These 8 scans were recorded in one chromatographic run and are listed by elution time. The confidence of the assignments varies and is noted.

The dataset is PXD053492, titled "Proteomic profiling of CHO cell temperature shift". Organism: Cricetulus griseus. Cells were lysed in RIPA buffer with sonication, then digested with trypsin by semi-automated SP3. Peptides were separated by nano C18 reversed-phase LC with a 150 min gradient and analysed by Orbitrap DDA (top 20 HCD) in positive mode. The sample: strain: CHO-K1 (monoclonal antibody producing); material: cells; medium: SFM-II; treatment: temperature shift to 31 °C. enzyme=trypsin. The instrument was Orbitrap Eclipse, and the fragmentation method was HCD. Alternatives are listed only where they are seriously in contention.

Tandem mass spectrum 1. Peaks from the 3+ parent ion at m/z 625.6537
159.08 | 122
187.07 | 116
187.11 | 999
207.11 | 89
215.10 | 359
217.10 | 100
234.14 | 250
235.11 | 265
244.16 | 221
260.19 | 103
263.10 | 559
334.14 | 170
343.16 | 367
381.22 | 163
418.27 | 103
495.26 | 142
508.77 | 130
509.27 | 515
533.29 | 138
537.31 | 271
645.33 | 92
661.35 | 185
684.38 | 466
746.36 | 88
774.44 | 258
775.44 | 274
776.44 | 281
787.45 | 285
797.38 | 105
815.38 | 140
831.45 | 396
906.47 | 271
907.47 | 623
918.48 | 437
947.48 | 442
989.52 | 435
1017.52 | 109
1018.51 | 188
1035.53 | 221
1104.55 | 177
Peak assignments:
m/z 260.19: y2
m/z 787.45: y7
m/z 947.48: y8
m/z 187.07: b2
m/z 815.38: b8
m/z 797.38: b8-H2O
m/z 159.08: a2
Possible identities:
1. ADDKVAQSLC(cam)GEDLIIK 0.90

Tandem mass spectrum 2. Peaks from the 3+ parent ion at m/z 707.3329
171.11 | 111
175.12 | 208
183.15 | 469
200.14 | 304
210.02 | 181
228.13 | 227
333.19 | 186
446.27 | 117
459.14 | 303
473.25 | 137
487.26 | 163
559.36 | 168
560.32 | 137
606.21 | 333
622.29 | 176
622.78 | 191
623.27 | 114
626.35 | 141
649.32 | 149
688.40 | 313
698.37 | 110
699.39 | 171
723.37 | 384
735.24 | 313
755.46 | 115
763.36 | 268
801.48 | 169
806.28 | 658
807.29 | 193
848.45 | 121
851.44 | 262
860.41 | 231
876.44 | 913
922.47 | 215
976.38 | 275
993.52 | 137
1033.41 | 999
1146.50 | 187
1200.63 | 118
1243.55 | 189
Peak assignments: nothing assigned
Possible identities: none found

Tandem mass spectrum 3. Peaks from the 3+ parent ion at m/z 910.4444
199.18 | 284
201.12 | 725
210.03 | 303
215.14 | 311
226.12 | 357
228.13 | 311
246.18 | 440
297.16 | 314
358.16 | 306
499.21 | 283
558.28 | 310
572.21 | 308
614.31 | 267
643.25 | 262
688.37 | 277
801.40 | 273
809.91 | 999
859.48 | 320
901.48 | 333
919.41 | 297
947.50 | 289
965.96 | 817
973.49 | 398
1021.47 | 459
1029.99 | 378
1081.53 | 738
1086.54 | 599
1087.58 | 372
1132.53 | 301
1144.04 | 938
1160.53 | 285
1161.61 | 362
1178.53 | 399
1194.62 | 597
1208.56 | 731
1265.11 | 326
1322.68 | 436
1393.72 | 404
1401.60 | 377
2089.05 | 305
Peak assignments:
m/z 246.18: y2
m/z 965.96: y17++
m/z 1029.99: y18++
m/z 1086.54: y19++
m/z 1144.04: y20++
m/z 1208.56: y21++
m/z 1265.11: y22++
m/z 201.12: b2
m/z 558.28: b5
m/z 1021.47: y18-NH3++
m/z 358.16: internal LED
Possible identities:
1. ISLEDIQAFEN(deam)TYKGSEEELADVK 0.65
2. something unlisted 0.35

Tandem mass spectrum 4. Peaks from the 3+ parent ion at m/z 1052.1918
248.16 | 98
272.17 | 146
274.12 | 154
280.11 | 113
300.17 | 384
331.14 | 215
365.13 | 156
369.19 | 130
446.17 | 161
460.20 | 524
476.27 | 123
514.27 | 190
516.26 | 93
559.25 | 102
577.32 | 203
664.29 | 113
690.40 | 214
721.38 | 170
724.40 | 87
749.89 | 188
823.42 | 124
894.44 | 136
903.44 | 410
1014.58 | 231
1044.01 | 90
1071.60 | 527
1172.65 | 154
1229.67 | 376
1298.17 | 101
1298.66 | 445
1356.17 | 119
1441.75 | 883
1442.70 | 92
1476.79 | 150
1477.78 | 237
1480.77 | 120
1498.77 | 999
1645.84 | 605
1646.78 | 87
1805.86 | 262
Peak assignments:
m/z 514.27: y5
m/z 1298.66: y24++
m/z 1356.17: y25++
m/z 274.12: b2
m/z 331.14: b3
m/z 559.25: b5
Possible identities:
1. IC(cam)GLDPTSTLGIYFEVVN(deam)QHNAPIPQGGR 0.25
2. IC(cam)GLDPTSTLGIYFEVVNQHN(deam)APIPQGGR 0.15
3. IC(cam)GLDPTSTLGIYFEVVNQ(deam)HNAPIPQGGR 0.10
4. something unlisted 0.50

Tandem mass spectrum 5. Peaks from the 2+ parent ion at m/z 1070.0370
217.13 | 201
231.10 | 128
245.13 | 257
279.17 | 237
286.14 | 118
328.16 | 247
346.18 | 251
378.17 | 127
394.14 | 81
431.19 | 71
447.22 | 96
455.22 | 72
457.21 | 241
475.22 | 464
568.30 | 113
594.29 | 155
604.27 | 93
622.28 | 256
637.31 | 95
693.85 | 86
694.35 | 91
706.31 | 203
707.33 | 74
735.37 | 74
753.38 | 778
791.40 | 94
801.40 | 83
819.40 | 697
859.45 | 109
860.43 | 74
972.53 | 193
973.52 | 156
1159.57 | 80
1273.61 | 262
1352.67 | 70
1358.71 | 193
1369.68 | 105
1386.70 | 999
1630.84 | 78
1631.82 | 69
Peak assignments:
m/z 279.17: y2
m/z 753.38: y6
m/z 286.14: b3
m/z 706.31: b7
m/z 819.40: b8
m/z 1159.57: b12
m/z 1273.61: b13
m/z 637.31: b13++
m/z 1386.70: b14
m/z 693.85: b14++
m/z 735.37: y6-H2O
m/z 1369.68: b14-NH3
m/z 1358.71: a14
m/z 217.13: internal PF-CO
m/z 231.10: internal TE
m/z 245.13: internal PF
m/z 328.16: internal PFT-H2O
m/z 346.18: internal PFT
m/z 378.17: internal FTE
m/z 455.22: internal PGSVN
m/z 475.22: internal PFTE
m/z 622.28: internal PFTEF
Possible identities:
1. DGIEPGHIPGSVNIPFTEFL 0.90

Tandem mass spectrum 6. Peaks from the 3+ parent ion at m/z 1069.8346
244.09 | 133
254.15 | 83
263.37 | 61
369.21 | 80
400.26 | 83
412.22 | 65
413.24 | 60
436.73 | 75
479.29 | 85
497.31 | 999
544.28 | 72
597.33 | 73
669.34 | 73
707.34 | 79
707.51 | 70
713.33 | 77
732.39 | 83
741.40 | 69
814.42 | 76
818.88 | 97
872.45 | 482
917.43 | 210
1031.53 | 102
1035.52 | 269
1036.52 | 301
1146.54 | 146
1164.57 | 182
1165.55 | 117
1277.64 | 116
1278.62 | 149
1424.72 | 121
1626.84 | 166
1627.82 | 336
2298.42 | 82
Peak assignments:
m/z 400.26: y4
m/z 497.31: y5
m/z 872.45: y8
m/z 436.73: y8++
m/z 1035.52: y9
m/z 1277.64: y11
m/z 1424.72: y12
m/z 413.24: b4
m/z 544.28: b5
m/z 707.34: b6
m/z 1164.57: b11
m/z 1146.54: b11-H2O
m/z 244.09: internal NE
m/z 254.15: internal PGV
m/z 1036.52: y9 isotope
Possible identities:
1. ALIDMYSEGLADLNEM(ox)FIEYPYDPPGVK selected as M+1 0.85
2. something unlisted 0.15

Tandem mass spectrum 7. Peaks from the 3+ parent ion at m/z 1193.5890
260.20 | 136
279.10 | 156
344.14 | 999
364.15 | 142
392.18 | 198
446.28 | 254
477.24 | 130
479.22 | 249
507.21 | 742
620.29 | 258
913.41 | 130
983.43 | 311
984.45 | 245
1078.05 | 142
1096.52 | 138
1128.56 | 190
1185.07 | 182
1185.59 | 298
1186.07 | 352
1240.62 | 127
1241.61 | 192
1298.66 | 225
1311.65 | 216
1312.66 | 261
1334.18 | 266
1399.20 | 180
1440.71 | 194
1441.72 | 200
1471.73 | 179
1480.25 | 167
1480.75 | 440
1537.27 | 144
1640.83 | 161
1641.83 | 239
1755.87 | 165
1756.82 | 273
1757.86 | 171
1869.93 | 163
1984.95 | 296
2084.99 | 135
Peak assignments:
m/z 260.20: y2
m/z 446.28: y3
m/z 1241.61: y10
m/z 1312.66: y11
m/z 1441.72: y12
m/z 1641.83: y14
m/z 1756.82: y15
m/z 1869.93: y16
m/z 1984.95: y17
m/z 1078.05: y19++
m/z 1128.56: y20++
m/z 1185.59: y21++
m/z 1298.66: y23++
m/z 1334.18: y24++
m/z 1480.25: y26++
m/z 344.14: b3
m/z 507.21: b4
m/z 620.29: b5
m/z 983.43: b8
m/z 1096.52: b9
m/z 984.45: y17-NH3++
m/z 1471.73: y26-NH3++
m/z 479.22: a4
m/z 279.10: internal DY
m/z 364.15: internal YEA
m/z 392.18: internal IDY
m/z 477.24: internal IYEA
m/z 1480.75: y26++ isotope
Possible identities:
1. DIDYIYEALLNTAVDIDSLEAN(deam)SHLDEVWIK 0.85
2. something unlisted 0.15

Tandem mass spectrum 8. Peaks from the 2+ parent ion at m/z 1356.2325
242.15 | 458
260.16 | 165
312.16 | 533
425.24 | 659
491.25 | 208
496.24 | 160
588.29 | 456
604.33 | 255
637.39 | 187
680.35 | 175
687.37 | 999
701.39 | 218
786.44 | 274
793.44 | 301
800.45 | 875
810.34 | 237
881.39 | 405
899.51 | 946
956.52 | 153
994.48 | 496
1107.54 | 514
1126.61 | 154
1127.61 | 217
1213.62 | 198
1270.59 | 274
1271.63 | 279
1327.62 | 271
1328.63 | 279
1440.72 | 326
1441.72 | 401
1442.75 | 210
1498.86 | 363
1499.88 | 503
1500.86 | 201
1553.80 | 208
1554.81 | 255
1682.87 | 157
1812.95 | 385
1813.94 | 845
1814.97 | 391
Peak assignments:
m/z 260.16: y2
m/z 1498.86: y14
m/z 1812.95: y17
m/z 637.39: b6
m/z 800.45: b7
m/z 899.51: b8
m/z 1213.62: b11
m/z 242.15: y2-H2O
m/z 312.16: internal PVD
m/z 425.24: internal PVDI
m/z 491.25: internal VDIY
m/z 496.24: internal PPTAE
m/z 687.37: internal PVDIYV
Possible identities:
1. IVPVDIYVPGC(cam)PPTAEALLYGILQL 0.60
2. something unlisted 0.40